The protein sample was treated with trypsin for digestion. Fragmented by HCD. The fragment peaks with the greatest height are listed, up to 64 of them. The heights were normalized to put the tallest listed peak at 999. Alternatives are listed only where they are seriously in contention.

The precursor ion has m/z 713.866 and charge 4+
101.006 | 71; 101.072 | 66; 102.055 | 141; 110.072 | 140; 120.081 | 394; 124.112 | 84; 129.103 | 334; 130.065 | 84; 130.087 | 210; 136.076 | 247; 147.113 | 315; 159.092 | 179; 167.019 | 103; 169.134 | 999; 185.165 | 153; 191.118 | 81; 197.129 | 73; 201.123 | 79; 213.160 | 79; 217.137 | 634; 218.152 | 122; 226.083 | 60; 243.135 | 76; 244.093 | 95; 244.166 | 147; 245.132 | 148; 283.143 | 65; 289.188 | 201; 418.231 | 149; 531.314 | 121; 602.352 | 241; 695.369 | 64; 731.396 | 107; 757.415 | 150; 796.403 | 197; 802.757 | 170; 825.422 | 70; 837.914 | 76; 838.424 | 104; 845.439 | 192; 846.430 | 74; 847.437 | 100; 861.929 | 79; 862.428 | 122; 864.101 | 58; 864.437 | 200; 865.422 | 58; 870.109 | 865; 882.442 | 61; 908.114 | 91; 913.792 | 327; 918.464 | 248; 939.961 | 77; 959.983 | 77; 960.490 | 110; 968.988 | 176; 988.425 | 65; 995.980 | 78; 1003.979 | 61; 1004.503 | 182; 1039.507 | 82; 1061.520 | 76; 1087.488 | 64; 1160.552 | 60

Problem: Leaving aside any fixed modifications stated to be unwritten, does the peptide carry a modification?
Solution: No modification to report.

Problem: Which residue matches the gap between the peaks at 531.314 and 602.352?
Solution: They sit 71.038 apart, and that matches alanine (A) (residue mass 71.037).

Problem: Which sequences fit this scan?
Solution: LMSDNGVRVQRFFVADTANEALEAAK (near certain)

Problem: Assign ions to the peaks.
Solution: Q immonium 101.072, E immonium 102.055, F immonium 120.081, y_1-H2O+ 129.103, y_1-NH3+ 130.087, y_1+ 147.113, y_2-NH3+ 201.123, a_2+ 217.137, y_2+ 218.152, NE-H2O internal 226.083, LE internal 243.135, NE internal 244.093, b_2+ 245.132, y_3+ 289.188, y_4+ 418.231, y_5+ 531.314, y_6+ 602.352, y_7+ 731.396, y_22+++ 802.757, y_8+ 845.439, y_24+++ 870.109, y_25+++ 913.792, b_16++ 918.464, b_17-H2O++ 959.983, b_17-H2O++ isotope 960.490, b_17++ 968.988, b_18++ 1004.503, b_19++ 1061.520